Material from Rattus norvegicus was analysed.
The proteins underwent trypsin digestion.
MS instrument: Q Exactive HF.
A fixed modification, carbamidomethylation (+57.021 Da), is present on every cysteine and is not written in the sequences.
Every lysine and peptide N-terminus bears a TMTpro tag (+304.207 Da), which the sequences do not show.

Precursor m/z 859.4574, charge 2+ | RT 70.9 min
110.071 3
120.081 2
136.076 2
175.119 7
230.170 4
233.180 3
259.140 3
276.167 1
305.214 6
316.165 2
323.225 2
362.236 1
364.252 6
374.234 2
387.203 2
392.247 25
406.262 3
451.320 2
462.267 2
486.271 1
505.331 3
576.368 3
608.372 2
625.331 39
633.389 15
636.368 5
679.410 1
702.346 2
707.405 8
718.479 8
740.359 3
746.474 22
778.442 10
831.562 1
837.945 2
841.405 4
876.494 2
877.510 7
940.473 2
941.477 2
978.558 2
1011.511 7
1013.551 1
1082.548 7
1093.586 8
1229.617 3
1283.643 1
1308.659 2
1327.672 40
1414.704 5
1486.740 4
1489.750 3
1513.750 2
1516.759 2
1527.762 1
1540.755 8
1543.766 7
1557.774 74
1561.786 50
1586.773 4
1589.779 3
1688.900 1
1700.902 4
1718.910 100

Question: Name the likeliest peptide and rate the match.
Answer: SPFAAVTDYSVTR
Probability correct: 99%
Not ruled out: none

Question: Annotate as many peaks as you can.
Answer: 175.12 (y1), 276.17 (y2), 462.27 (y4), 625.33 (y5), 740.36 (y6), 841.41 (y7), 940.47 (y8), 1011.51 (y9), 1082.55 (y10), 1229.62 (y11), 392.25 (b1), 636.37 (b3), 707.41 (b4), 778.44 (b5), 877.51 (b6), 978.56 (b7), 1093.59 (b8), 259.14 (y2-NH3), 1308.66 (y12-H2O), 364.25 (a1), 608.37 (a3), 679.41 (a4), 316.17 (int. PFA), 387.20 (int. PFAA), 486.27 (int. PFAAV), 120.08 (imm F), 136.08 (imm Y), 305.21 (intact tag), 941.48 (y8 M+1)

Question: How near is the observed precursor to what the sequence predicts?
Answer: -0.3 ppm, based on a calculated m/z of 859.4576.

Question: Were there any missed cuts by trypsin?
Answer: No missed cleavages.

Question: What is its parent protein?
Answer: Connector enhancer of kinase suppressor of ras 2 (Cnksr2, Q9Z1T4), residues 145 to 157.

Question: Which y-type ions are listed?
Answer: y1, y2, y4, y5, y6, y7, y8, y9, y10 and y11.